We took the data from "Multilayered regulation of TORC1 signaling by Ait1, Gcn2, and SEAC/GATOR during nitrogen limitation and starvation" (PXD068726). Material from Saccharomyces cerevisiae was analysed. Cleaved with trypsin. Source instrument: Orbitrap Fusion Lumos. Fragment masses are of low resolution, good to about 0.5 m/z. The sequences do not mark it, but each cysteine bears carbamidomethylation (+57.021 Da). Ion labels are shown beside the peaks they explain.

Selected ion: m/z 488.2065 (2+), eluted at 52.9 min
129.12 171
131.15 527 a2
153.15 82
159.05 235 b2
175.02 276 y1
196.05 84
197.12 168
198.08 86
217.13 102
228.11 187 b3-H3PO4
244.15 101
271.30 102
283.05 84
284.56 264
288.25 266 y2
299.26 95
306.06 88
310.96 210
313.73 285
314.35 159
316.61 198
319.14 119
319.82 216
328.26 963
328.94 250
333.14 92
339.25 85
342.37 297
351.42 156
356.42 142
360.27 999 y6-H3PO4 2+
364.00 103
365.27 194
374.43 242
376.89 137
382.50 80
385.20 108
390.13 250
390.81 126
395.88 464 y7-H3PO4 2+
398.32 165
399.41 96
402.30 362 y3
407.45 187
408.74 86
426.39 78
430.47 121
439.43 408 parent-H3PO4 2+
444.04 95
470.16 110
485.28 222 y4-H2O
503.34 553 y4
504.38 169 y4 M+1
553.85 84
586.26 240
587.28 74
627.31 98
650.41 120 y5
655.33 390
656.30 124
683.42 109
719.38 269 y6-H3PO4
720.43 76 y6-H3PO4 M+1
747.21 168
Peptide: SAS[Phospho]M[Oxidation]TNLR
Probability: 98%
Other possibilities: none close
PTMs: phosphorylation on S3 and oxidation on M4; Molecular formula: C34H63N12O17PS; Calculated monoisotopic mass: 974.3892 Da; Explained intensity: 39%; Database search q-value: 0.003; Source protein: Eisosome protein SEG1 (SEG1, Q04279); Position in protein: 46-53; Species: Saccharomyces cerevisiae; Measured neutral mass: 974.398 Da; Order not fixed by the main ion series: S1-A2